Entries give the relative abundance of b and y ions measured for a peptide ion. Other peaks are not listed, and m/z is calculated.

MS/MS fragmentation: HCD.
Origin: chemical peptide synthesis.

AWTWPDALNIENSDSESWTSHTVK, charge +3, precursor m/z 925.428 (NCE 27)
mass=147.113 height=2 id=y_1
mass=258.124 height=14 id=b_2
mass=347.229 height=3 id=y_3
mass=359.171 height=19 id=b_3
mass=672.367 height=4 id=y_6
mass=803.853 height=2 id=y_14++
mass=858.447 height=1 id=y_7
mass=860.395 height=3 id=y_15++
mass=917.416 height=4 id=y_16++
mass=945.479 height=4 id=y_8
mass=973.958 height=5 id=y_17++
mass=1009.477 height=6 id=y_18++
mass=1066.990 height=3 id=y_19++
mass=1115.517 height=100 id=y_20++
mass=1161.553 height=4 id=y_10
mass=1208.556 height=16 id=y_21++
mass=1259.080 height=11 id=y_22++
mass=1363.612 height=2 id=y_12
mass=1477.655 height=4 id=y_13
mass=1606.698 height=4 id=y_14
mass=1833.825 height=3 id=y_16

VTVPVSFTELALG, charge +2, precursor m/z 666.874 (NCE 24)
mass=189.123 height=100 id=y_2
mass=201.123 height=26 id=b_2
mass=260.160 height=14 id=y_3
mass=300.192 height=14 id=b_3
mass=831.461 height=16 id=b_8
mass=960.504 height=26 id=b_9
mass=1033.556 height=16 id=y_10
mass=1073.588 height=22 id=b_10
mass=1144.625 height=41 id=b_11

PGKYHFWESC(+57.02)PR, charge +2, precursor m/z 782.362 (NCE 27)
mass=272.172 height=13 id=y_2
mass=283.176 height=39 id=b_3
mass=446.240 height=65 id=b_4
mass=519.234 height=30 id=y_4
mass=559.745 height=13 id=y_8++
mass=583.299 height=38 id=b_5
mass=641.277 height=9 id=y_9++
mass=705.325 height=31 id=y_10++
mass=730.367 height=41 id=b_6
mass=733.835 height=36 id=y_11++
mass=834.356 height=78 id=y_6
mass=981.425 height=92 id=y_7
mass=1045.489 height=9 id=b_8
mass=1118.484 height=100 id=y_8
mass=1281.547 height=53 id=y_9
mass=1292.552 height=9 id=b_10

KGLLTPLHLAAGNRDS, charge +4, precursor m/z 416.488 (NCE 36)
mass=106.050 height=5 id=y_1
mass=186.124 height=6 id=b_2
mass=221.077 height=1 id=y_2
mass=246.114 height=1 id=y_4++
mass=257.173 height=2 id=b_5++
mass=274.625 height=1 id=y_5++
mass=299.208 height=42 id=b_3
mass=310.143 height=1 id=y_6++
mass=377.178 height=7 id=y_3
mass=384.204 height=4 id=y_11+++
mass=402.204 height=1 id=y_8++
mass=412.292 height=100 id=b_4
mass=430.771 height=13 id=b_8++
mass=470.733 height=47 id=y_9++
mass=487.313 height=4 id=b_9++
mass=491.221 height=14 id=y_4
mass=513.340 height=5 id=b_5
mass=522.832 height=4 id=b_10++
mass=527.275 height=6 id=y_10++
mass=548.242 height=30 id=y_5
mass=575.802 height=25 id=y_11++
mass=619.279 height=33 id=y_6
mass=626.326 height=2 id=y_12++
mass=690.317 height=52 id=y_7
mass=723.476 height=7 id=b_7
mass=803.401 height=31 id=y_8
mass=860.535 height=1 id=b_8
mass=940.460 height=9 id=y_9
mass=1053.544 height=1 id=y_10

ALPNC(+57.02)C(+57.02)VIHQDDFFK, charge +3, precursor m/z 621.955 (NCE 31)
mass=147.113 height=31 id=y_1
mass=185.128 height=29 id=b_2
mass=294.181 height=19 id=y_2
mass=441.250 height=22 id=y_3
mass=468.714 height=13 id=y_7++
mass=525.256 height=12 id=y_8++
mass=556.277 height=12 id=y_4
mass=574.790 height=6 id=y_9++
mass=654.795 height=13 id=b_11++
mass=654.806 height=13 id=y_10++
mass=671.304 height=16 id=y_5
mass=734.821 height=41 id=y_11++
mass=791.842 height=51 id=y_12++
mass=799.362 height=26 id=y_6
mass=840.369 height=100 id=y_13++
mass=936.421 height=46 id=y_7
mass=1049.505 height=21 id=y_8
mass=1148.573 height=10 id=y_9

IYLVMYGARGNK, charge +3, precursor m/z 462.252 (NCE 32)
mass=147.113 height=9 id=y_1
mass=261.156 height=2 id=y_2
mass=277.155 height=100 id=b_2
mass=301.672 height=3 id=y_6++
mass=318.177 height=4 id=y_3
mass=383.204 height=27 id=y_7++
mass=390.239 height=6 id=b_3
mass=448.724 height=60 id=y_8++
mass=498.258 height=36 id=y_9++
mass=545.315 height=7 id=y_5
mass=554.800 height=27 id=y_10++
mass=602.337 height=71 id=y_6
mass=636.332 height=11 id=y_11++
mass=765.400 height=95 id=y_7
mass=896.441 height=100 id=y_8
mass=995.509 height=28 id=y_9
mass=1108.593 height=2 id=y_10

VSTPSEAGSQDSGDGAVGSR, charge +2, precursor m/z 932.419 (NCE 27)
mass=175.119 height=2 id=y_1
mass=187.108 height=2 id=b_2
mass=262.151 height=1 id=y_2
mass=319.172 height=15 id=y_3
mass=418.241 height=5 id=y_4
mass=546.299 height=9 id=y_6
mass=601.283 height=2 id=b_6
mass=661.326 height=1 id=y_7
mass=672.320 height=2 id=b_7
mass=696.803 height=2 id=y_15++
mass=718.348 height=5 id=y_8
mass=729.341 height=1 id=b_8
mass=740.319 height=2 id=y_16++
mass=788.845 height=100 id=y_17++
mass=805.380 height=9 id=y_9
mass=839.369 height=31 id=y_18++
mass=882.885 height=1 id=y_19++
mass=920.407 height=9 id=y_10
mass=944.432 height=1 id=b_10
mass=1048.465 height=7 id=y_11
mass=1059.459 height=2 id=b_11
mass=1135.497 height=8 id=y_12
mass=1192.519 height=27 id=y_13
mass=1263.556 height=19 id=y_14
mass=1392.599 height=5 id=y_15
mass=1446.598 height=2 id=b_16
mass=1479.631 height=4 id=y_16
mass=1576.683 height=9 id=y_17

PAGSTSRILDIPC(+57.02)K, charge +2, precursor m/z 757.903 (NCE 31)
mass=147.113 height=6 id=y_1
mass=169.097 height=3 id=b_2
mass=226.119 height=2 id=b_3
mass=307.143 height=13 id=y_2
mass=313.151 height=1 id=b_4
mass=404.196 height=85 id=y_3
mass=499.767 height=13 id=b_10++
mass=517.280 height=43 id=y_4
mass=556.309 height=5 id=b_11++
mass=604.835 height=5 id=b_12++
mass=632.307 height=2 id=y_5
mass=657.331 height=3 id=b_7
mass=673.858 height=5 id=y_12++
mass=684.851 height=1 id=b_13++
mass=709.377 height=4 id=y_13++
mass=745.391 height=1 id=y_6
mass=770.416 height=2 id=b_8
mass=858.475 height=1 id=y_7
mass=883.500 height=6 id=b_9
mass=998.527 height=100 id=b_10
mass=1014.576 height=2 id=y_8
mass=1101.609 height=1 id=y_9
mass=1111.611 height=61 id=b_11
mass=1346.710 height=4 id=y_12
mass=1368.694 height=3 id=b_13
mass=1417.747 height=3 id=y_13

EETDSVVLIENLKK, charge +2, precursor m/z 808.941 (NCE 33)
mass=147.113 height=15 id=y_1
mass=259.092 height=47 id=b_2
mass=275.208 height=23 id=y_2
mass=360.140 height=7 id=b_3
mass=388.292 height=12 id=y_3
mass=475.167 height=8 id=b_4
mass=478.811 height=2 id=y_8++
mass=502.335 height=27 id=y_4
mass=528.345 height=1 id=y_9++
mass=562.199 height=12 id=b_5
mass=571.861 height=4 id=y_10++
mass=629.374 height=2 id=y_11++
mass=631.377 height=49 id=y_5
mass=661.268 height=11 id=b_6
mass=679.898 height=8 id=y_12++
mass=744.461 height=53 id=y_6
mass=760.336 height=6 id=b_7
mass=857.545 height=85 id=y_7
mass=873.420 height=4 id=b_8
mass=956.614 height=100 id=y_8
mass=986.504 height=1 id=b_9
mass=1055.682 height=23 id=y_9
mass=1142.714 height=20 id=y_10
mass=1257.741 height=13 id=y_11
mass=1358.789 height=16 id=y_12

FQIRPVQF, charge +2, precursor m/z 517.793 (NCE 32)
mass=166.086 height=34 id=y_1
mass=273.163 height=4 id=b_4++
mass=276.134 height=74 id=b_2
mass=294.145 height=7 id=y_2
mass=321.690 height=7 id=b_5++
mass=371.224 height=5 id=b_6++
mass=389.218 height=2 id=b_3
mass=393.213 height=1 id=y_3
mass=435.253 height=10 id=b_7++
mass=490.266 height=6 id=y_4
mass=545.319 height=17 id=b_4
mass=642.372 height=2 id=b_5
mass=646.367 height=27 id=y_5
mass=741.441 height=55 id=b_6
mass=759.451 height=100 id=y_6
mass=869.499 height=32 id=b_7
mass=887.510 height=19 id=y_7

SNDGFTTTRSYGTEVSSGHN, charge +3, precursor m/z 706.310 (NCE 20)
mass=133.061 height=1 id=y_1
mass=202.082 height=29 id=b_2
mass=270.120 height=2 id=y_2
mass=300.640 height=1 id=y_6++
mass=317.109 height=18 id=b_3
mass=327.141 height=3 id=y_3
mass=365.162 height=1 id=y_7++
mass=374.131 height=7 id=b_4
mass=414.173 height=8 id=y_4
mass=415.686 height=4 id=y_8++
mass=444.196 height=2 id=y_9++
mass=490.725 height=3 id=b_9++
mass=501.205 height=27 id=y_5
mass=521.199 height=12 id=b_5
mass=525.728 height=3 id=y_10++
mass=534.241 height=3 id=b_10++
mass=600.274 height=21 id=y_6
mass=615.773 height=6 id=b_11++
mass=622.247 height=5 id=b_6
mass=644.284 height=3 id=b_12++
mass=647.295 height=6 id=y_12++
mass=694.807 height=5 id=b_13++
mass=697.818 height=23 id=y_13++
mass=723.294 height=1 id=b_7
mass=729.316 height=11 id=y_7
mass=748.342 height=32 id=y_14++
mass=759.329 height=14 id=b_14++
mass=798.866 height=100 id=y_15++
mass=808.863 height=8 id=b_15++
mass=824.342 height=1 id=b_8
mass=830.364 height=5 id=y_8
mass=852.379 height=4 id=b_16++
mass=872.400 height=20 id=y_16++
mass=887.385 height=24 id=y_9
mass=900.911 height=41 id=y_17++
mass=958.424 height=62 id=y_18++
mass=980.443 height=2 id=b_9
mass=992.935 height=3 id=b_19++
mass=1050.449 height=3 id=y_10
mass=1067.475 height=2 id=b_10
mass=1137.481 height=3 id=y_11
mass=1230.539 height=2 id=b_11
mass=1287.560 height=1 id=b_12
mass=1517.650 height=1 id=b_14

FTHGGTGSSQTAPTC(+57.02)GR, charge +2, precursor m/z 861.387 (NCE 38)
mass=175.119 height=9 id=y_1
mass=232.140 height=7 id=y_2
mass=386.182 height=18 id=b_3
mass=392.171 height=10 id=y_3
mass=443.204 height=7 id=b_4
mass=493.219 height=5 id=y_4
mass=500.225 height=6 id=b_5
mass=531.236 height=1 id=b_11++
mass=590.271 height=71 id=y_5
mass=601.273 height=7 id=b_6
mass=640.288 height=1 id=y_13++
mass=658.294 height=3 id=b_7
mass=661.309 height=27 id=y_6
mass=737.329 height=49 id=y_15++
mass=745.326 height=4 id=b_8
mass=762.356 height=26 id=y_7
mass=787.852 height=5 id=y_16++
mass=890.415 height=12 id=y_8
mass=960.417 height=4 id=b_10
mass=977.447 height=23 id=y_9
mass=1061.465 height=3 id=b_11
mass=1064.479 height=13 id=y_10
mass=1121.500 height=38 id=y_11
mass=1132.502 height=3 id=b_12
mass=1222.548 height=18 id=y_12
mass=1279.570 height=42 id=y_13
mass=1336.591 height=100 id=y_14
mass=1473.650 height=5 id=y_15